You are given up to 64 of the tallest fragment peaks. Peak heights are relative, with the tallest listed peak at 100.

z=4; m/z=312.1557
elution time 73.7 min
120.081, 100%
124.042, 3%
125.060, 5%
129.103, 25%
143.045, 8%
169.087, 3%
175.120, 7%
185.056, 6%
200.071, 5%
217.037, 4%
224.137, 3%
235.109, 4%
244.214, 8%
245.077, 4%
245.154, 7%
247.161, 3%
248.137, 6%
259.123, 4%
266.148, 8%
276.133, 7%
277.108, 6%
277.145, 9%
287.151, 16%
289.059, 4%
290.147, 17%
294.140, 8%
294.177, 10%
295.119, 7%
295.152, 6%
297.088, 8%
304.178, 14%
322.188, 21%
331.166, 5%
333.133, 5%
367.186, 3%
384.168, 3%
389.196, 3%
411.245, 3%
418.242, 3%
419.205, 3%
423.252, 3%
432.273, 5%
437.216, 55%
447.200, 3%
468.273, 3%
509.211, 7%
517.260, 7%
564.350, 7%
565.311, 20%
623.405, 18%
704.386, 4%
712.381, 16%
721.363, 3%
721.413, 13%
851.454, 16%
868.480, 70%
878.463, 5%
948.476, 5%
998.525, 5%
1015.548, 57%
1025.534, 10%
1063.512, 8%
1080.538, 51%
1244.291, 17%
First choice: DDFRFKDRF
P(correct): 99%
Mods: none
Molecular formula: C57H80N16O16
Precursor mass error: -0.1 ppm
Intensity explained: 49%
Bond coverage: 6 of 8
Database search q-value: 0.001
Protein match: Serine/threonine-protein kinase RIO3 (RIOK3, O14730)
Order not fixed by the main ion series: R8-F9
Ion assignments:
120.081, 100% <immonium F>
124.042, 3% <?>
125.060, 5% <?>
129.103, 25% <?>
143.045, 8% <?>
169.087, 3% <?>
175.120, 7% <?>
185.056, 6% <?>
200.071, 5% <?>
217.037, 4% <?>
224.137, 3% <?>
235.109, 4% <?>
244.214, 8% <?>
245.077, 4% <?>
245.154, 7% <?>
247.161, 3% <?>
248.137, 6% <?>
259.123, 4% <?>
266.148, 8% <?>
276.133, 7% <?>
277.108, 6% <?>
277.145, 9% <?>
287.151, 16% <?>
289.059, 4% <?>
290.147, 17% <?>
294.140, 8% <?>
294.177, 10% <?>
295.119, 7% <?>
295.152, 6% <?>
297.088, 8% <?>
304.178, 14% <y2-H2O>
322.188, 21% <y2>
331.166, 5% <?>
333.133, 5% <?>
367.186, 3% <?>
384.168, 3% <?>
389.196, 3% <?>
411.245, 3% <?>
418.242, 3% <?>
419.205, 3% <y3-H2O>
423.252, 3% <?>
432.273, 5% <internal RFK>
437.216, 55% <y3>
447.200, 3% <?>
468.273, 3% <?>
509.211, 7% <?>
517.260, 7% <?>
564.350, 7% <?>
565.311, 20% <y4>
623.405, 18% <?>
704.386, 4% <?>
712.381, 16% <y5>
721.363, 3% <?>
721.413, 13% <?>
851.454, 16% <y6-NH3>
868.480, 70% <y6>
878.463, 5% <?>
948.476, 5% <?>
998.525, 5% <y7-NH3>
1015.548, 57% <y7>
1025.534, 10% <?>
1063.512, 8% <?>
1080.538, 51% <?>
1244.291, 17% <?>

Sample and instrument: Sample: Homo sapiens. Experimental condition: material: lung tumor tissue; clinical group: non-small cell lung carcinoma; extract: MHC class I immunoprecipitation (W6/32), eluted peptides. Keep in mind that nobody digested this sample with a protease before measuring it. Instrument of acquisition: orbitrap.